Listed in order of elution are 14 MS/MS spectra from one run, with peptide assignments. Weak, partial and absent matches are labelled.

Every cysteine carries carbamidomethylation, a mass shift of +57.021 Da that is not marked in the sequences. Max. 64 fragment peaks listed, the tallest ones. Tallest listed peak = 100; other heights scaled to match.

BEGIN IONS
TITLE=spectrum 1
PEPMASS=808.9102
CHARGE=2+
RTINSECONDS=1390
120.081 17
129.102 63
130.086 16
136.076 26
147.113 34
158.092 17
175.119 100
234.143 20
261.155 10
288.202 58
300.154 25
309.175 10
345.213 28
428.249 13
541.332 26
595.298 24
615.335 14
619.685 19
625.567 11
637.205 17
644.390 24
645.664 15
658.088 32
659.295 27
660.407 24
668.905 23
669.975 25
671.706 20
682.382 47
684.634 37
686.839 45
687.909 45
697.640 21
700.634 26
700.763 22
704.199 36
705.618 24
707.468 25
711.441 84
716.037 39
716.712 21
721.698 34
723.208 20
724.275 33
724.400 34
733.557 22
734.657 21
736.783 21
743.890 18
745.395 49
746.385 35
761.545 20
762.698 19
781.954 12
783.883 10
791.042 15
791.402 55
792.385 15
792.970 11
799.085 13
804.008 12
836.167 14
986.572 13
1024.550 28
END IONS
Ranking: none found

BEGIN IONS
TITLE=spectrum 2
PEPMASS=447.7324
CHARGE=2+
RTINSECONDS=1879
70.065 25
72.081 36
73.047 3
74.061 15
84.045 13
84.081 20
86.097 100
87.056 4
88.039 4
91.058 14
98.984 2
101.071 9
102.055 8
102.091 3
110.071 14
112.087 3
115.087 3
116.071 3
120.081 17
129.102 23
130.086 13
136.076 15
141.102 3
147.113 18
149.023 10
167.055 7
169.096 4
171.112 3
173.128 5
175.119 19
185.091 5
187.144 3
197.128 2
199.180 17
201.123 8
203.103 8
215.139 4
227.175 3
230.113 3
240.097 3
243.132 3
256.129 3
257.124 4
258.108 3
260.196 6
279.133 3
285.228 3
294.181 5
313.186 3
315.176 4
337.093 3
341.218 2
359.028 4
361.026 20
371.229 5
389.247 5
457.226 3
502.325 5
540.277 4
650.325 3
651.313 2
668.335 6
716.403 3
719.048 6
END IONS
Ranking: unidentified

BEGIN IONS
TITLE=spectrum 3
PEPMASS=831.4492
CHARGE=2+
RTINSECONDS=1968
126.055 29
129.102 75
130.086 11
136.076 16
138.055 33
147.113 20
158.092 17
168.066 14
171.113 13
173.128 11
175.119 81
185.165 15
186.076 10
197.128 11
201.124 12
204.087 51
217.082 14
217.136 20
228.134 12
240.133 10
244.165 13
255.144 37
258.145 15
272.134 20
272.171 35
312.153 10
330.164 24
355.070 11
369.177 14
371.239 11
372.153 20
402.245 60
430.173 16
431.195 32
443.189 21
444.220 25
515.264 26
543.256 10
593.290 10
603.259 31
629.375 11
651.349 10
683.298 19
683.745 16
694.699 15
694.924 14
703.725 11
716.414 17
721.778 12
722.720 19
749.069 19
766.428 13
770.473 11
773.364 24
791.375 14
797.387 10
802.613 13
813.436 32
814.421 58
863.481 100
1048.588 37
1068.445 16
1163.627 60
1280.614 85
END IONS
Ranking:
  VASEINGKPHVLNQR, very likely, 85%
Matched peaks: 863.48 y7; 175.12 y1; 1048.59 y9; 330.16 internal SEI; 158.09 y1-17; 258.15 b3; 369.18 b4-18; 171.11 b2; 766.43 y6; 629.38 y5; 240.13 b3-18; 312.15 internal SEI-18

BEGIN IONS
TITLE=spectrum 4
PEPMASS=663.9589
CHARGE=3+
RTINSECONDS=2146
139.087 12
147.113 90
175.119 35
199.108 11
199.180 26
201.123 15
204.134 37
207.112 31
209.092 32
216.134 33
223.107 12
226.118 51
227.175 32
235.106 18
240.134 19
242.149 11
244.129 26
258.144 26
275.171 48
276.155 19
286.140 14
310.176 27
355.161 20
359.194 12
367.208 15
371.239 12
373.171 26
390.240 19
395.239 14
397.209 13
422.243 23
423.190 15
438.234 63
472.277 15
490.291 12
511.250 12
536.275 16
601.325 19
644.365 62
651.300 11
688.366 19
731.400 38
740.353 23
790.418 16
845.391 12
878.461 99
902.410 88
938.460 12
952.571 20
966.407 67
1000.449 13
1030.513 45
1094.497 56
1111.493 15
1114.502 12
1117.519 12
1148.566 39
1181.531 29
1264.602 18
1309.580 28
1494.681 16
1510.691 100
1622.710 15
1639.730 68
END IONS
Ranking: unidentified

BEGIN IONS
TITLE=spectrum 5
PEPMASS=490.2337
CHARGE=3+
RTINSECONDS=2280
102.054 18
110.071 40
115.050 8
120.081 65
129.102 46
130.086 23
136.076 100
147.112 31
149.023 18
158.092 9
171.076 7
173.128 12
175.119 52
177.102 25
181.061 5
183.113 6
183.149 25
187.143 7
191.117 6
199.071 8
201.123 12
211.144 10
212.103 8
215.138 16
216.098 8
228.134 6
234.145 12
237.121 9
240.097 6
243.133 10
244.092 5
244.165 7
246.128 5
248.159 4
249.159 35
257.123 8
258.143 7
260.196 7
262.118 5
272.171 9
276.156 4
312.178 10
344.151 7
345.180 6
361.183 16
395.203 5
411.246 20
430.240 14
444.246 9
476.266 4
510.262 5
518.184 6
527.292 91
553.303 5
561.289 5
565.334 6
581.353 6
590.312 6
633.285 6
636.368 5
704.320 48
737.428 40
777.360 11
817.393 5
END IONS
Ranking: not identified

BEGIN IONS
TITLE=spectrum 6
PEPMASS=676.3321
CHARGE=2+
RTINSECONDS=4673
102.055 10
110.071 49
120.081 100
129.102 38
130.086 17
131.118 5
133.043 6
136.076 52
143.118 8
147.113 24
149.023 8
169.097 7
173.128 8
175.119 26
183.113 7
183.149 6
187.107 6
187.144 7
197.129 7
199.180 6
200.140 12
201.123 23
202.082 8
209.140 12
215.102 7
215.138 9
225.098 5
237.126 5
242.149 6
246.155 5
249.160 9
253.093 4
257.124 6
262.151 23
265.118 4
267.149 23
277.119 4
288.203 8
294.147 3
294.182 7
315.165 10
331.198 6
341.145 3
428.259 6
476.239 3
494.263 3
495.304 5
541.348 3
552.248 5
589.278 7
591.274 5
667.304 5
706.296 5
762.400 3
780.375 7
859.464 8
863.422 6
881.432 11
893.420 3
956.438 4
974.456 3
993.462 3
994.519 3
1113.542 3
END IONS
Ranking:
  DNQITIEYEAR, toss-up, 60%
Matched peaks: 136.08 immonium Y; 175.12 y1; 881.43 y7; 102.06 immonium E; 202.08 a2; 863.42 y7-18; 667.30 y5; 246.16 y2; 994.52 y8

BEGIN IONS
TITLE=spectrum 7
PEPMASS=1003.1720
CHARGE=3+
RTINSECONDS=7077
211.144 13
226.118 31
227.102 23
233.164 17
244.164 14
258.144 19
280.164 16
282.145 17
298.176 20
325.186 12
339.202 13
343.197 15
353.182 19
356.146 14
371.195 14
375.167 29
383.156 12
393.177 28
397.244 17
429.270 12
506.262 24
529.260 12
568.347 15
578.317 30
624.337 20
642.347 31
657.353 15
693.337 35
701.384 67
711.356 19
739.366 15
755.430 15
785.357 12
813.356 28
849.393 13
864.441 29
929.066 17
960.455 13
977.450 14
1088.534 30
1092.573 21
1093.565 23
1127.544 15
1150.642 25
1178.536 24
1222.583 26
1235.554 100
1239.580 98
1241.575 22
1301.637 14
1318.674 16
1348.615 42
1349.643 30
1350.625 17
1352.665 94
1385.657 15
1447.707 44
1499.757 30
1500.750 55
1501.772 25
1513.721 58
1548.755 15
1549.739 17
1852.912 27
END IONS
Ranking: unidentified

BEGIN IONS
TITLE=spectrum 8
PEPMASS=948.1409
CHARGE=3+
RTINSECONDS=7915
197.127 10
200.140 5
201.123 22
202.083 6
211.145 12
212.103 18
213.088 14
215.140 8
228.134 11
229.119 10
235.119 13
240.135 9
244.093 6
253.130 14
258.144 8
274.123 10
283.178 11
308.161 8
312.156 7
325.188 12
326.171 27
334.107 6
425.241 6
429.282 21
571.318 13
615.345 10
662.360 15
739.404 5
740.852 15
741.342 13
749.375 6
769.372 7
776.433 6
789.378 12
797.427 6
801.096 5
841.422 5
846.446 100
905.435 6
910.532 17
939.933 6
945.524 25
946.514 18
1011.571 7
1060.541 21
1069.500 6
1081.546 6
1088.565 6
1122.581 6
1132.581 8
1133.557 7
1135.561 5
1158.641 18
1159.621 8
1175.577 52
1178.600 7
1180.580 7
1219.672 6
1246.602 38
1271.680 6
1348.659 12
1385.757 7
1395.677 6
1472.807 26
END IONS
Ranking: not identified

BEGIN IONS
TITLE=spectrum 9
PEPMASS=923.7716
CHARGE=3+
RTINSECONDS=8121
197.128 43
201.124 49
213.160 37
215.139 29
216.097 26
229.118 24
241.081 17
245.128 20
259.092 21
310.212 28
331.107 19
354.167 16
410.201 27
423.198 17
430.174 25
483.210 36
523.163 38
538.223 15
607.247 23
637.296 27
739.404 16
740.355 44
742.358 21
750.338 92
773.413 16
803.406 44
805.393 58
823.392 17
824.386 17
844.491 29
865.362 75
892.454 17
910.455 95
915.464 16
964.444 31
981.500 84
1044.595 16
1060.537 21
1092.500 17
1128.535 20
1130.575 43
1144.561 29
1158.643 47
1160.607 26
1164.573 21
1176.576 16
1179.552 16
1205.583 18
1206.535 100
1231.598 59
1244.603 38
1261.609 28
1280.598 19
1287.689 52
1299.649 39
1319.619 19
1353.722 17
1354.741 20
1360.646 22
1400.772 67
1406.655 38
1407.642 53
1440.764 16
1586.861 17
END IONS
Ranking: none found

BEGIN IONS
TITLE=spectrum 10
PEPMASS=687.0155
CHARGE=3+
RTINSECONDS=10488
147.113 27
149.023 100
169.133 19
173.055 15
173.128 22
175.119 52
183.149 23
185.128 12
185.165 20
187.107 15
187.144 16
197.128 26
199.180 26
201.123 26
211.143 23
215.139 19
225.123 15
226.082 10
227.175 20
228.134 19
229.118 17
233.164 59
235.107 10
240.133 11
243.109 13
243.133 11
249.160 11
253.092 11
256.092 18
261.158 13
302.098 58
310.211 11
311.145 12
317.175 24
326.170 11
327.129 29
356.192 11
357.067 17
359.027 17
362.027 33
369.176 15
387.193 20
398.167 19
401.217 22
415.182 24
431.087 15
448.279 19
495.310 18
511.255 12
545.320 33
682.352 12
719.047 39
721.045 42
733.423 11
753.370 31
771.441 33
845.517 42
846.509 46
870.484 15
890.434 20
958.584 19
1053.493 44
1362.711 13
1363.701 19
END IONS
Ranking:
  FILCYPLVYHYLNGMR, very likely, 85%
Matched peaks: 233.16 a2; 175.12 y1; 1053.49 y8; 753.37 y6; 890.43 y7; 1362.71 y11; 261.16 b2

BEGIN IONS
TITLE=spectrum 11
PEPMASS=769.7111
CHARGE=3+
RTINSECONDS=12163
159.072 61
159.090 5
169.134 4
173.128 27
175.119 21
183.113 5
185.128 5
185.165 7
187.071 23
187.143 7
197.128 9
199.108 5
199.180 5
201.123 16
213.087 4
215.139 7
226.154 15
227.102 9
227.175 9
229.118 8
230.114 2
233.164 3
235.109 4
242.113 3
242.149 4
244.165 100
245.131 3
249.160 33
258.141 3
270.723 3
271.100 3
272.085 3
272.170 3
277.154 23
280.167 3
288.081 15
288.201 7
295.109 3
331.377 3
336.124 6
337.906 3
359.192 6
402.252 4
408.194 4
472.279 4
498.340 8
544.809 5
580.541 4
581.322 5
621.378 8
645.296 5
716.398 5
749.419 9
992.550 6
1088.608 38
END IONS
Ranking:
  DADGDYIVDHTIIMYLLDPK, very likely, 85%
Matched peaks: 244.17 y2; 1088.61 y9-17; 187.07 b2; 226.15 y2-18; 288.08 internal DGD; 992.55 y8; 359.19 y3; 544.81 y9-17^2+; 408.19 internal IMY; 472.28 y4

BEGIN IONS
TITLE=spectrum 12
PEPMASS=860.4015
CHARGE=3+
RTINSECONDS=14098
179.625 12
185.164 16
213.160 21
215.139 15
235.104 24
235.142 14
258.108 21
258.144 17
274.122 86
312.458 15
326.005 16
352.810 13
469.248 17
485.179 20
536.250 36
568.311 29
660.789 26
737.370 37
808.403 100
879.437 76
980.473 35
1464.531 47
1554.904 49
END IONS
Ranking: unidentified

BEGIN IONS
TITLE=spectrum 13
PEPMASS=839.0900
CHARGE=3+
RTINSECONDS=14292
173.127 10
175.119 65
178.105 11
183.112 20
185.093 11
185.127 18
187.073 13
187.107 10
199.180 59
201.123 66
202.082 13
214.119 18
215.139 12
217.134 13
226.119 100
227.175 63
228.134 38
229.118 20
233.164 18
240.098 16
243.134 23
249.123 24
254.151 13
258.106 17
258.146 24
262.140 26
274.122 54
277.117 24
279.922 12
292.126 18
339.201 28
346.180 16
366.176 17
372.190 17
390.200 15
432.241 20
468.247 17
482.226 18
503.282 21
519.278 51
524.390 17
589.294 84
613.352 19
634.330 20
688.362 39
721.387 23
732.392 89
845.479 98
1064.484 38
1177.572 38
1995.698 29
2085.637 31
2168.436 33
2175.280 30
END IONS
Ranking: no reliable match

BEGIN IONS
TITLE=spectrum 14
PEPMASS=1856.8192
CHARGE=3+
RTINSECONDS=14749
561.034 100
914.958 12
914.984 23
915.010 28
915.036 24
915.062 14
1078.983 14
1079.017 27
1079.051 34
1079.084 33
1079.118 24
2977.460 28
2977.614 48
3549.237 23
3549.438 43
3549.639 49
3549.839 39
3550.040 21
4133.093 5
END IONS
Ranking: unassigned

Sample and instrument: The specimen is from Schistosoma mansoni. Sample details: material: male head; time: adult, 45 days after mouse infection; sex: male. Protease for the digest: trypsin.